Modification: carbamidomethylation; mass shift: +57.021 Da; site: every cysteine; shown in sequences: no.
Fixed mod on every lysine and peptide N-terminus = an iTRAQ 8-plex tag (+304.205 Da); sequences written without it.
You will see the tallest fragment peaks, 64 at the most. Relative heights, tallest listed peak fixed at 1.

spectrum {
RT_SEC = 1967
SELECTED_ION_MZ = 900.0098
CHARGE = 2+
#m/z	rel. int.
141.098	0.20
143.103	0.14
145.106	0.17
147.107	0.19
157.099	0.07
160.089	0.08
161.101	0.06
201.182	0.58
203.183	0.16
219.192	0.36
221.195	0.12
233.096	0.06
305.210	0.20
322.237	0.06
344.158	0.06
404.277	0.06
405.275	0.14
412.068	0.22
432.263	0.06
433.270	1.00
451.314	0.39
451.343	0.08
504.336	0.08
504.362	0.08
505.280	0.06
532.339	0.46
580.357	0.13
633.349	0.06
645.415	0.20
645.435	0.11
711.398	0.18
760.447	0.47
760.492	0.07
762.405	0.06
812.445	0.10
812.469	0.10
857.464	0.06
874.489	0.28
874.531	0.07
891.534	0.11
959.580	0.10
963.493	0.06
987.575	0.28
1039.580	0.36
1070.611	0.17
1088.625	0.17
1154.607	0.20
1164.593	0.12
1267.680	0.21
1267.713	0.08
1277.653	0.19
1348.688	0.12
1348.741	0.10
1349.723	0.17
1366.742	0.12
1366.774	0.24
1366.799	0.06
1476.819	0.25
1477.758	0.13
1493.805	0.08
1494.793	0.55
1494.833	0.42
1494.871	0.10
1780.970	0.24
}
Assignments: b(1) at 433.27, b(4) at 760.45, b(2) at 532.34, y(1) at 451.31, y(6) at 1039.58, b(5) at 874.49, b(6) at 987.58, y(8) at 1267.68, b(3) at 645.42, y(7) at 1154.61, tag ion at 305.21, y(3) at 711.40, b(7)-H2O at 1070.61, b(7) at 1088.63, y(9)-NH3 at 1349.72, a(1) at 405.28, y(2) at 580.36, y(9) at 1366.74, b(9) at 1348.69, y(9)-H2O at 1348.74, y(4) at 812.45, a(6) at 959.58, a(2) at 504.34, b(5)-NH3 at 857.46, internal TM at 233.10
ID: QVLDNLTMEK
Estimated confidence: high
Could also be: none found
PTMs: only the fixed ones | Chemical formula: C64[13C]14H135N19[15N]2O24S | Monoisotopic mass: 1798.0120 Da | Mass error: -3.9 ppm | Explained intensity: 49% | Bond coverage: 9 of 9 | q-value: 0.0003 | Species: Homo sapiens | Order not fixed by the main ion series: none

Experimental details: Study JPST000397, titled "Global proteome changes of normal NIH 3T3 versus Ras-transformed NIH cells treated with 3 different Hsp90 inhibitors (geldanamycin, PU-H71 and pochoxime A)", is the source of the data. Organism: Mus musculus. Conditions of this sample: material: cultured fibroblast cells; time: 24 h treatment; medium: DMEM with 10% fetal bovine serum; mixed in run: normal NIH-3T3 and Ras-transformed NIH-3T3 cells treated with vehicle (DMSO), geldanamycin, PU-H71 or pochoxime A. Proteins were digested with trypsin. For these measurements the instrument was TripleTOF 5600.